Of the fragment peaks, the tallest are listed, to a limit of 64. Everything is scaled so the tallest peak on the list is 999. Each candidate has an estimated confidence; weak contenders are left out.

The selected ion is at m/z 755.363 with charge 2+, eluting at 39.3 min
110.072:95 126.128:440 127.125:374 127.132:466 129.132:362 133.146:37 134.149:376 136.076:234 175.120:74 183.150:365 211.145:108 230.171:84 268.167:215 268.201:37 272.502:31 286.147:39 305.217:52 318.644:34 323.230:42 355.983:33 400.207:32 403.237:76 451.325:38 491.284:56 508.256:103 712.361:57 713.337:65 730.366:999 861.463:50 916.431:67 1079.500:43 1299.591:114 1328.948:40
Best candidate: PLGYYADPSGWGAR
Assignment confidence: fairly high, 90%
Other possibilities: n/a
Modifications: none
Theoretical neutral mass: 1508.7048 Da
Protein: T-box brain protein 1 (Tbr1, Q64336)
Protein positions: 535-548
Protein's organism: Mus musculus
Precursor neutral mass: 1508.711 Da
Residues the ladder does not order: P1-L2, A6-D7, P8-A13
Assigned peaks:
m/z 175.120: y1
m/z 730.366: y7
m/z 916.431: y9
m/z 1079.500: y10
m/z 1299.591: y12
m/z 211.145: b2
m/z 268.167: b3
m/z 712.361: y7-H2O
m/z 713.337: y7-NH3
m/z 183.150: a2
m/z 136.076: Imm-Y

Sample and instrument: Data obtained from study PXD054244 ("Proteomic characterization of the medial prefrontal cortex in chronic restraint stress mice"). The sample was prepared from Mus musculus. Recorded for this sample: material: medial prefrontal cortex. Enzyme: trypsin. The data come from Orbitrap Fusion Lumos.